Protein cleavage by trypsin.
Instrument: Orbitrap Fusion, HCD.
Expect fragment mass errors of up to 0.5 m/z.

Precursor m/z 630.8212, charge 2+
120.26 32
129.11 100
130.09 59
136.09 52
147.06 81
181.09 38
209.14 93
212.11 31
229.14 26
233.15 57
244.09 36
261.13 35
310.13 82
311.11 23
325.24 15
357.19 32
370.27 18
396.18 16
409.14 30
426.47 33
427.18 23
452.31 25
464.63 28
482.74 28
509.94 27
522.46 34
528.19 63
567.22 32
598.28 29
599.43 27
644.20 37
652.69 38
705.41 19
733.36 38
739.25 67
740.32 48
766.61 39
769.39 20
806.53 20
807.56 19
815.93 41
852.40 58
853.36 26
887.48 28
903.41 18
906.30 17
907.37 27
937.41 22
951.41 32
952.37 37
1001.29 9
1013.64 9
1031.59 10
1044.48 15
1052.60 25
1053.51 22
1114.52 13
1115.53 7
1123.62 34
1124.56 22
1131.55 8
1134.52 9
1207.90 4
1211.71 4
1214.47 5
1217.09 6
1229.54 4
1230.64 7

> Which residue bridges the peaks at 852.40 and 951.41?
It works out to 99.01, which fits valine (V) (residue mass 99.07).

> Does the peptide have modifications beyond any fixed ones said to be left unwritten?
Nope.

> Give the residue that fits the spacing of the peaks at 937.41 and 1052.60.
The distance between the peaks is 115.19, which fits the residue mass of aspartate (D), 115.03.

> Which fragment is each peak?
y1-H2O = 129.11 | Y immonium = 136.09 | y1 = 147.06 | a2 = 181.09 | b2 = 209.14 | y2 = 310.13 | b7++ = 370.27 | y3 = 409.14 | y4 = 522.46 | b5 = 528.19 | y6 = 733.36 | b7 = 739.25 | b8 = 852.40 | b8 iso1 = 853.36 | y8 = 937.41 | b9 = 951.41 | y9 = 1052.60 | b10 = 1114.52 | b10 iso1 = 1115.53 | y10 = 1123.62 | y10 iso1 = 1124.56

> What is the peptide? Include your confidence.
1) HADGFPNLVYK (firm)